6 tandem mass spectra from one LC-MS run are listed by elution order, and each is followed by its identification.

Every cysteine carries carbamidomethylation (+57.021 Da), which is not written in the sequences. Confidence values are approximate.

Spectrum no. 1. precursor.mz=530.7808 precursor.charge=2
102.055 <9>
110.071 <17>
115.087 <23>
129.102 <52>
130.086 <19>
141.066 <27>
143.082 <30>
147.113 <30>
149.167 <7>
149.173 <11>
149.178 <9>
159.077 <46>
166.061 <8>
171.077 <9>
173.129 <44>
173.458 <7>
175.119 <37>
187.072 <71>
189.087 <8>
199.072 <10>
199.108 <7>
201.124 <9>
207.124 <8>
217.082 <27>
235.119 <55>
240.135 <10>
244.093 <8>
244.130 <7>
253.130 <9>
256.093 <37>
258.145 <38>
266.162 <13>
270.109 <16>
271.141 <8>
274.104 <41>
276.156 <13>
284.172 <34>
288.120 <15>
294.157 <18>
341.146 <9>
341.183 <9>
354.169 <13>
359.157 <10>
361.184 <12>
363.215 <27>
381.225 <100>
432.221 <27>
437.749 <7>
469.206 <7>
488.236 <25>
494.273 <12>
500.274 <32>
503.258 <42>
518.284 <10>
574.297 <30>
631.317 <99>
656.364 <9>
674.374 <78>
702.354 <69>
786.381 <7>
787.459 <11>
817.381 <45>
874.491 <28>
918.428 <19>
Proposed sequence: GESIGVHPHK
Confidence: confident
Modifications: none | Taxon: Fusobacterium nucleatum | Order not fixed by the main ion series: G1-E2, G5-V6
Assigned peaks:
102.055 <9> "imm. E"
110.071 <17> "imm. H"
115.087 <23> "?"
129.102 <52> "y1-H2O"
130.086 <19> "y1-NH3"
141.066 <27> "?"
143.082 <30> "?"
147.113 <30> "y1"
149.167 <7> "?"
149.173 <11> "?"
149.178 <9> "?"
159.077 <46> "a2"
166.061 <8> "?"
171.077 <9> "?"
173.129 <44> "?"
173.458 <7> "?"
175.119 <37> "?"
187.072 <71> "b2"
189.087 <8> "?"
199.072 <10> "?"
199.108 <7> "?"
201.124 <9> "?"
207.124 <8> "?"
217.082 <27> "?"
235.119 <55> "?"
240.135 <10> "int SIG-H2O"
244.093 <8> "?"
244.130 <7> "?"
253.130 <9> "?"
256.093 <37> "b3-H2O"
258.145 <38> "int SIG"
266.162 <13> "y2-H2O"
270.109 <16> "?"
271.141 <8> "?"
274.104 <41> "b3"
276.156 <13> "?"
284.172 <34> "y2"
288.120 <15> "?"
294.157 <18> "int GVH"
341.146 <9> "?"
341.183 <9> "?"
354.169 <13> "?"
359.157 <10> "?"
361.184 <12> "?"
363.215 <27> "y3-H2O"
381.225 <100> "y3"
432.221 <27> "?"
437.749 <7> "y8²⁺"
469.206 <7> "?"
488.236 <25> "?"
494.273 <12> "?"
500.274 <32> "y4-H2O"
503.258 <42> "?"
518.284 <10> "y4"
574.297 <30> "?"
631.317 <99> "?"
656.364 <9> "?"
674.374 <78> "y6"
702.354 <69> "?"
786.381 <7> "?"
787.459 <11> "y7"
817.381 <45> "?"
874.491 <28> "y8"
918.428 <19> "?"
Probable second peptide in the scan: AATDAGAAAADR, charge 2, m/z 530.75; its peaks: 143.082 is b2 | 175.119 is y1 | 244.130 is b3 | 359.157 is b4 | 361.184 is y3 | 432.221 is y4 | 503.258 is y5 | 574.297 is y6 | 631.317 is y7 | 702.354 is y8 | 817.381 is y9 | 918.428 is y10

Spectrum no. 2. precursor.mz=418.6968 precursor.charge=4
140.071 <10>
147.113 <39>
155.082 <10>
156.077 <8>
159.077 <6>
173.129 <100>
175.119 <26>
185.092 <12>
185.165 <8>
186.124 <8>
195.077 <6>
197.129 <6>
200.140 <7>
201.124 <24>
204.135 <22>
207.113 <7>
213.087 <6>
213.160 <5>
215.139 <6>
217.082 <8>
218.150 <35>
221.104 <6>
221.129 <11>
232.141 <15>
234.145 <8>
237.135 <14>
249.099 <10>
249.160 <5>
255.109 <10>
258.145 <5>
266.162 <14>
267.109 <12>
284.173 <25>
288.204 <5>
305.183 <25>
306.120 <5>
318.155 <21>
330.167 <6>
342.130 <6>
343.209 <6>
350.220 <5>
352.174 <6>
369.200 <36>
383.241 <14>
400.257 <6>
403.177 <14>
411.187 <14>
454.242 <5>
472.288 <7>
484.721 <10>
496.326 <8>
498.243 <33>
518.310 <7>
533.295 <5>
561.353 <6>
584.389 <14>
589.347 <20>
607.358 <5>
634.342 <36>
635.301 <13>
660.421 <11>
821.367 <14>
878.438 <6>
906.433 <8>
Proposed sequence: MDRVTTFGEHEHGR
Confidence: confident
Modifications: none | Taxon: Fusobacterium nucleatum | Order not fixed by the main ion series: M1-R3, V4-T6, G8-E9
Assigned peaks:
140.071 <10> "?"
147.113 <39> "?"
155.082 <10> "?"
156.077 <8> "?"
159.077 <6> "?"
173.129 <100> "?"
175.119 <26> "y1"
185.092 <12> "?"
185.165 <8> "?"
186.124 <8> "?"
195.077 <6> "?"
197.129 <6> "?"
200.140 <7> "?"
201.124 <24> "?"
204.135 <22> "?"
207.113 <7> "?"
213.087 <6> "?"
213.160 <5> "?"
215.139 <6> "?"
217.082 <8> "?"
218.150 <35> "?"
221.104 <6> "?"
221.129 <11> "?"
232.141 <15> "y2"
234.145 <8> "?"
237.135 <14> "?"
249.099 <10> "?"
249.160 <5> "?"
255.109 <10> "?"
258.145 <5> "?"
266.162 <14> "?"
267.109 <12> "?"
284.173 <25> "?"
288.204 <5> "?"
305.183 <25> "?"
306.120 <5> "?"
318.155 <21> "y5²⁺"
330.167 <6> "?"
342.130 <6> "?"
343.209 <6> "?"
350.220 <5> "?"
352.174 <6> "y3-NH3"
369.200 <36> "y3"
383.241 <14> "?"
400.257 <6> "?"
403.177 <14> "b3"
411.187 <14> "y7²⁺"
454.242 <5> "?"
472.288 <7> "?"
484.721 <10> "y8²⁺"
496.326 <8> "?"
498.243 <33> "y4"
518.310 <7> "?"
533.295 <5> "?"
561.353 <6> "?"
584.389 <14> "?"
589.347 <20> "?"
607.358 <5> "?"
634.342 <36> "?"
635.301 <13> "y5"
660.421 <11> "?"
821.367 <14> "y7"
878.438 <6> "?"
906.433 <8> "?"

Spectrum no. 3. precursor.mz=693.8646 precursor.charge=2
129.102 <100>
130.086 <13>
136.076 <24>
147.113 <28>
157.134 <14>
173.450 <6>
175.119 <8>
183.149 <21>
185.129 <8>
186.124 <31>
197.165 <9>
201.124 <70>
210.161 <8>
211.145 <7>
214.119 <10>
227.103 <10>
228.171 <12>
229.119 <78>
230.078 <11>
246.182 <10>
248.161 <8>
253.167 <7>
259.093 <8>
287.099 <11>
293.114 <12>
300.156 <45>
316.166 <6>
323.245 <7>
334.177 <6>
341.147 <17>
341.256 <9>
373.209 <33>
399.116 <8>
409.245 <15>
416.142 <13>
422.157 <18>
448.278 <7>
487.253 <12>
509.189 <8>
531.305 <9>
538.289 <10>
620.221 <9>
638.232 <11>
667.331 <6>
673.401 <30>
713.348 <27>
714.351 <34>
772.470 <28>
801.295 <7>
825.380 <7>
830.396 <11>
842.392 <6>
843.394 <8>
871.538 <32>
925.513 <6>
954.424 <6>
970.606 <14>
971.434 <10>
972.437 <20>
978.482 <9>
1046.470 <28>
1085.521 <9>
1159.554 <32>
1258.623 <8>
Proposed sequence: KVISEYEEYVK
Confidence: confident
Modifications: none | Taxon: Fusobacterium nucleatum | Order not fixed by the main ion series: S4-E5
Assigned peaks:
129.102 <100> "y1-H2O"
130.086 <13> "y1-NH3"
136.076 <24> "imm. Y"
147.113 <28> "y1"
157.134 <14> "?"
173.450 <6> "?"
175.119 <8> "?"
183.149 <21> "?"
185.129 <8> "?"
186.124 <31> "?"
197.165 <9> "?"
201.124 <70> "?"
210.161 <8> "b2-H2O"
211.145 <7> "b2-NH3"
214.119 <10> "?"
227.103 <10> "?"
228.171 <12> "b2"
229.119 <78> "?"
230.078 <11> "?"
246.182 <10> "y2"
248.161 <8> "?"
253.167 <7> "?"
259.093 <8> "?"
287.099 <11> "?"
293.114 <12> "?"
300.156 <45> "?"
316.166 <6> "?"
323.245 <7> "b3-H2O"
334.177 <6> "?"
341.147 <17> "?"
341.256 <9> "b3"
373.209 <33> "?"
399.116 <8> "?"
409.245 <15> "y3"
416.142 <13> "?"
422.157 <18> "int EYE"
448.278 <7> "?"
487.253 <12> "?"
509.189 <8> "int SEYE"
531.305 <9> "?"
538.289 <10> "y4"
620.221 <9> "?"
638.232 <11> "?"
667.331 <6> "y5"
673.401 <30> "?"
713.348 <27> "?"
714.351 <34> "?"
772.470 <28> "?"
801.295 <7> "?"
825.380 <7> "?"
830.396 <11> "y6"
842.392 <6> "?"
843.394 <8> "?"
871.538 <32> "?"
925.513 <6> "?"
954.424 <6> "?"
970.606 <14> "?"
971.434 <10> "?"
972.437 <20> "?"
978.482 <9> "b8"
1046.470 <28> "y8"
1085.521 <9> "?"
1159.554 <32> "y9"
1258.623 <8> "y10"
Probable second peptide in the scan: DLAIEEPENPEK, charge 2, m/z 692.34; its peaks: 229.119 is b2 | 300.156 is b3 | 373.209 is y3 | 487.253 is y4 | 713.348 is y6 | 842.392 is y7 | 971.434 is y8

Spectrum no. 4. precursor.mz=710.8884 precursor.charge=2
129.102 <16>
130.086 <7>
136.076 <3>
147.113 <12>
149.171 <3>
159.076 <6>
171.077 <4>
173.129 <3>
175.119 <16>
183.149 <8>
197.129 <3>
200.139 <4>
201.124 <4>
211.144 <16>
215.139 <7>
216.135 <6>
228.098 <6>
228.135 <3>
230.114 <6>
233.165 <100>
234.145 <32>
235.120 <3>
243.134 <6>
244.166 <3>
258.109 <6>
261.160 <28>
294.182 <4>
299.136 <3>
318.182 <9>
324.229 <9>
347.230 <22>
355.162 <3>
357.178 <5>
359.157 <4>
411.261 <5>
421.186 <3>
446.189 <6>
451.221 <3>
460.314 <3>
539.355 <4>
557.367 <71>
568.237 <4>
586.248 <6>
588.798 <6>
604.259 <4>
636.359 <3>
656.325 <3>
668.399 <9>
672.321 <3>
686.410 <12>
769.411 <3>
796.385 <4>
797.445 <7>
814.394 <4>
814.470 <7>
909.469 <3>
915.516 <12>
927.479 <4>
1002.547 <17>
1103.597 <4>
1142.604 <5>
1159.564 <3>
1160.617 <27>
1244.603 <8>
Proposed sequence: FLGTSTQEPIISK
Confidence: confident
Modifications: none | Taxon: Fusobacterium nucleatum | Order not fixed by the main ion series: F1-L2
Assigned peaks:
129.102 <16> "y1-H2O"
130.086 <7> "y1-NH3"
136.076 <3> "?"
147.113 <12> "y1"
149.171 <3> "?"
159.076 <6> "int GT"
171.077 <4> "?"
173.129 <3> "int IS-CO"
175.119 <16> "?"
183.149 <8> "int PI-CO"
197.129 <3> "?"
200.139 <4> "?"
201.124 <4> "int IS"
211.144 <16> "int PI"
215.139 <7> "?"
216.135 <6> "y2-H2O"
228.098 <6> "?"
228.135 <3> "?"
230.114 <6> "int TQ"
233.165 <100> "a2"
234.145 <32> "y2"
235.120 <3> "?"
243.134 <6> "?"
244.166 <3> "?"
258.109 <6> "int QE"
261.160 <28> "b2"
294.182 <4> "?"
299.136 <3> "?"
318.182 <9> "b3"
324.229 <9> "int PII"
347.230 <22> "y3"
355.162 <3> "int QEP"
357.178 <5> "?"
359.157 <4> "int TQE"
411.261 <5> "int PIIS"
421.186 <3> "?"
446.189 <6> "int STQE"
451.221 <3> "?"
460.314 <3> "y4"
539.355 <4> "y5-H2O"
557.367 <71> "y5"
568.237 <4> "?"
586.248 <6> "?"
588.798 <6> "?"
604.259 <4> "?"
636.359 <3> "?"
656.325 <3> "?"
668.399 <9> "y6-H2O"
672.321 <3> "?"
686.410 <12> "y6"
769.411 <3> "?"
796.385 <4> "?"
797.445 <7> "y7-NH3"
814.394 <4> "?"
814.470 <7> "y7"
909.469 <3> "?"
915.516 <12> "y8"
927.479 <4> "?"
1002.547 <17> "y9"
1103.597 <4> "y10"
1142.604 <5> "y11-H2O"
1159.564 <3> "?"
1160.617 <27> "y11"
1244.603 <8> "?"

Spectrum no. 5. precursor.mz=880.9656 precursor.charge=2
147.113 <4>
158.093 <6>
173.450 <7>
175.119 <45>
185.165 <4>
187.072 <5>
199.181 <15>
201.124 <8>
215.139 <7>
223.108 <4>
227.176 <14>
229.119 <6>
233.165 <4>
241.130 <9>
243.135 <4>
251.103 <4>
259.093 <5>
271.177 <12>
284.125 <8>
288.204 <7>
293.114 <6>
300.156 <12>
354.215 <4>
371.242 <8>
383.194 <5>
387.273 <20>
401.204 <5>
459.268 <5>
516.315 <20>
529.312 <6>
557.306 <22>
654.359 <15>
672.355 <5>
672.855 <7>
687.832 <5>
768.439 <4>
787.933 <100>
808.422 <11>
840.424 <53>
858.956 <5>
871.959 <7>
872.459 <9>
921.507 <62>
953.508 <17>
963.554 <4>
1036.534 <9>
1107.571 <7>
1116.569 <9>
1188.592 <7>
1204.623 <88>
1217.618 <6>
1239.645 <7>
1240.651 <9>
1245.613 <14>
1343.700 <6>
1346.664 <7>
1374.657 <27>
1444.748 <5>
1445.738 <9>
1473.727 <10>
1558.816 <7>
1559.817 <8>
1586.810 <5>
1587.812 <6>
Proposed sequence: ADLTRPADIYEEVIR
Confidence: confident
Modifications: none | Taxon: Fusobacterium nucleatum | Order not fixed by the main ion series: A1-D2
Assigned peaks:
147.113 <4> "?"
158.093 <6> "y1-NH3"
173.450 <7> "?"
175.119 <45> "y1"
185.165 <4> "?"
187.072 <5> "b2"
199.181 <15> "?"
201.124 <8> "int DL-CO"
215.139 <7> "int LT"
223.108 <4> "?"
227.176 <14> "?"
229.119 <6> "int DL"
233.165 <4> "?"
241.130 <9> "?"
243.135 <4> "?"
251.103 <4> "?"
259.093 <5> "int EE"
271.177 <12> "y2-NH3"
284.125 <8> "int PAD"
288.204 <7> "y2"
293.114 <6> "int YE"
300.156 <12> "b3"
354.215 <4> "?"
371.242 <8> "int LTR"
383.194 <5> "b4-H2O"
387.273 <20> "y3"
401.204 <5> "b4"
459.268 <5> "?"
516.315 <20> "y4"
529.312 <6> "a5"
557.306 <22> "b5"
654.359 <15> "b6"
672.355 <5> "y11-NH3²⁺"
672.855 <7> "y11-NH3²⁺+i"
687.832 <5> "b12²⁺"
768.439 <4> "?"
787.933 <100> "y13²⁺"
808.422 <11> "y6"
840.424 <53> "b8"
858.956 <5> "?"
871.959 <7> "precursor-H2O²⁺"
872.459 <9> "precursor-NH3²⁺"
921.507 <62> "y7"
953.508 <17> "b9"
963.554 <4> "?"
1036.534 <9> "y8"
1107.571 <7> "y9"
1116.569 <9> "b10"
1188.592 <7> "?"
1204.623 <88> "y10"
1217.618 <6> "a11"
1239.645 <7> "?"
1240.651 <9> "?"
1245.613 <14> "b11"
1343.700 <6> "y11-NH3"
1346.664 <7> "a12"
1374.657 <27> "b12"
1444.748 <5> "y12-NH3"
1445.738 <9> "a13"
1473.727 <10> "b13"
1558.816 <7> "a14"
1559.817 <8> "a14+i"
1586.810 <5> "b14"
1587.812 <6> "b14+i"

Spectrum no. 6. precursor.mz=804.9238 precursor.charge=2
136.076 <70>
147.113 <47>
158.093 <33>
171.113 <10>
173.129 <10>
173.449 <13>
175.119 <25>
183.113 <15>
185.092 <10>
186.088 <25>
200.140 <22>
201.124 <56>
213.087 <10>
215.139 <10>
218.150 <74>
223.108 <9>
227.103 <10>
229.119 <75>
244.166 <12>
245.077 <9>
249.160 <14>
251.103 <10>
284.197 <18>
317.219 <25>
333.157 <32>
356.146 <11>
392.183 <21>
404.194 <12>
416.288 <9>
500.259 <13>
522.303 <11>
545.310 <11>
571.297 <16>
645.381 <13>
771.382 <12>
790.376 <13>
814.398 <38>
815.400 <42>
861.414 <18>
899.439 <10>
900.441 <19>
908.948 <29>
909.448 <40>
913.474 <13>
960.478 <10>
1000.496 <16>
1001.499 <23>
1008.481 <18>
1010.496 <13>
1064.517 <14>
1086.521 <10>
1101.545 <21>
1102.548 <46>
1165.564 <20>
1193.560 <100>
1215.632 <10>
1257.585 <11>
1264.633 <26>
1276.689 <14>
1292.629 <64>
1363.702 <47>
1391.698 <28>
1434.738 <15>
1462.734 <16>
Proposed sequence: NAFAFLRDEEVVAK
Confidence: confident
Modifications: none | Taxon: Fusobacterium nucleatum | Order not fixed by the main ion series: N1-A2, F5-E9
Assigned peaks:
136.076 <70> "?"
147.113 <47> "y1"
158.093 <33> "a2"
171.113 <10> "?"
173.129 <10> "?"
173.449 <13> "?"
175.119 <25> "?"
183.113 <15> "?"
185.092 <10> "?"
186.088 <25> "b2"
200.140 <22> "y2-H2O"
201.124 <56> "y2-NH3"
213.087 <10> "?"
215.139 <10> "?"
218.150 <74> "y2"
223.108 <9> "?"
227.103 <10> "?"
229.119 <75> "?"
244.166 <12> "?"
245.077 <9> "?"
249.160 <14> "?"
251.103 <10> "?"
284.197 <18> "?"
317.219 <25> "y3"
333.157 <32> "b3"
356.146 <11> "?"
392.183 <21> "?"
404.194 <12> "b4"
416.288 <9> "y4"
500.259 <13> "?"
522.303 <11> "?"
545.310 <11> "?"
571.297 <16> "?"
645.381 <13> "?"
771.382 <12> "y7-H2O"
790.376 <13> "?"
814.398 <38> "?"
815.400 <42> "?"
861.414 <18> "?"
899.439 <10> "?"
900.441 <19> "?"
908.948 <29> "?"
909.448 <40> "?"
913.474 <13> "?"
960.478 <10> "?"
1000.496 <16> "?"
1001.499 <23> "?"
1008.481 <18> "?"
1010.496 <13> "?"
1064.517 <14> "b9"
1086.521 <10> "?"
1101.545 <21> "?"
1102.548 <46> "?"
1165.564 <20> "a10"
1193.560 <100> "b10"
1215.632 <10> "?"
1257.585 <11> "?"
1264.633 <26> "a11"
1276.689 <14> "y11"
1292.629 <64> "b11"
1363.702 <47> "a12"
1391.698 <28> "b12"
1434.738 <15> "a13"
1462.734 <16> "b13"

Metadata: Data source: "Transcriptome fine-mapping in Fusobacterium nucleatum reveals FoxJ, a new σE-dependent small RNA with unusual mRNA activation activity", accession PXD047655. Source organism: Fusobacterium nucleatum subsp. nucleatum ATCC 23726. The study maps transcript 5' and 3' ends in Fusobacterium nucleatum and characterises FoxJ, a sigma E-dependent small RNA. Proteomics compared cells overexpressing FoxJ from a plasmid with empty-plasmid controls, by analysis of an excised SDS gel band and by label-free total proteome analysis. Gel band excision with in-gel trypsin digestion, or reduction/alkylation, acetone precipitation, Lys-C/trypsin digestion of total protein; nanoLC-MS/MS on Orbitrap Fusion ETD with EASY-nLC 1000; MaxQuant label-free quantification. Experimental condition: strain: ATCC 23726; material: cells; genome: NZ_CP028109.1. The enzyme used for digestion was trypsin. Acquisition details: instrument Orbitrap Fusion, fragmentation HCD.